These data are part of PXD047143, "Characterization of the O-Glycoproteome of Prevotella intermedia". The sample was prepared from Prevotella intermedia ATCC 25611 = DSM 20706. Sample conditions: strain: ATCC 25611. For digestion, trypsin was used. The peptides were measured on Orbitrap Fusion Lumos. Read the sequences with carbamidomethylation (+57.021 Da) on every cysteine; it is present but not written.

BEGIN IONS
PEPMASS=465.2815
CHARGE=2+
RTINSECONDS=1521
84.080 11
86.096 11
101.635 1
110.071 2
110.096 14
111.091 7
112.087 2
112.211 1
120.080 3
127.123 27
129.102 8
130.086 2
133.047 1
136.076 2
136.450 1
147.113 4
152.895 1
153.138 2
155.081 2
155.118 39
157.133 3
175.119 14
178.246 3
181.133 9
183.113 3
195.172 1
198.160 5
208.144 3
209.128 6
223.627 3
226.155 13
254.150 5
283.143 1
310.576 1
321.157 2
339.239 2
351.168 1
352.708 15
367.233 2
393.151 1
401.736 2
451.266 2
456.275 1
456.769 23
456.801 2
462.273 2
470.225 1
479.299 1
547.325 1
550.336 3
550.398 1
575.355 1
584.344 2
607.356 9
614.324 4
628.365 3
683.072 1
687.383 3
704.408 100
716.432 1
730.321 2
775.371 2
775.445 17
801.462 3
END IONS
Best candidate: [Delta:H(2)C(2)]-KAPGVIYR
Confidence: very likely, 85%
Modifications: an acetaldehyde adduct on the N-terminus | Theoretical neutral mass: 928.5494 Da | Mass error: -1.1 ppm | Cleavages seen: 6 of 7 | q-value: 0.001 | From protein: ATP synthase subunit alpha (atpA, A0A0H5B643) | Residues: 136-143 | Protein's organism: Prevotella intermedia | Residues whose order the peaks leave open: I6-Y7
Peak annotations: immonium K-NH3 = 84.080; immonium L/I = 86.096; immonium R-NH3 = 112.087; a1 = 127.123; immonium Y = 136.076; PG internal = 155.081; b1 = 155.118; y1 = 175.119; a2 = 198.160; b2-H2O = 208.144; b2-NH3 = 209.128; b2 = 226.155; PGV internal = 254.150; y2-NH3 = 321.157; y6²⁺ = 352.708; PGVI internal = 367.233; y3 = 451.266; prec-H2O²⁺ = 456.275; prec-NH3²⁺ = 456.769; b5-NH3 = 462.273; b5 = 479.299; y4 = 550.336; b6-NH3 = 575.355; y5 = 607.356; y6-NH3 = 687.383; y6 = 704.408; y7 = 775.445